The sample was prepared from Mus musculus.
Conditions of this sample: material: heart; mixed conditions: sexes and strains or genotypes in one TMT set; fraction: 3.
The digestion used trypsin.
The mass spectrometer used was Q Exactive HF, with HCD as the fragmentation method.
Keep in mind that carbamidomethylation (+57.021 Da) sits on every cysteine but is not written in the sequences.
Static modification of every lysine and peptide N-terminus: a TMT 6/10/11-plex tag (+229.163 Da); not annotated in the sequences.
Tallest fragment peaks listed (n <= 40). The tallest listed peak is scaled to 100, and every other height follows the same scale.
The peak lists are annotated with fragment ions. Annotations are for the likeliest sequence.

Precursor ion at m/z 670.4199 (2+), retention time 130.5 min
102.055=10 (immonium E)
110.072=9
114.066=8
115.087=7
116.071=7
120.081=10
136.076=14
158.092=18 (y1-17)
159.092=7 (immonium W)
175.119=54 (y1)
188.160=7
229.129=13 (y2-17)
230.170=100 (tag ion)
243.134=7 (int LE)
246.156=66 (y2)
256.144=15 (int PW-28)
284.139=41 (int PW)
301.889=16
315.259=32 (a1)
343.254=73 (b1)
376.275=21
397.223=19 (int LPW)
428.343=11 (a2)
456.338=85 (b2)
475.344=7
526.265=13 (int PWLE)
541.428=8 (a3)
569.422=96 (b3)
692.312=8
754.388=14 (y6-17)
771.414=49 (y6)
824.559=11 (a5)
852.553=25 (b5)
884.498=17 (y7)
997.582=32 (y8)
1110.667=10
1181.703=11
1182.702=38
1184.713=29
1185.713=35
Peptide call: LLLPWLEAR, probability 0.99
Modifications: only the fixed ones
Chemical formula: C62[13C]4H107N14[15N]O14
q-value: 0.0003
Observed mass: 1338.825 Da
Residues whose order the peaks leave open: P4-W5, L6-E7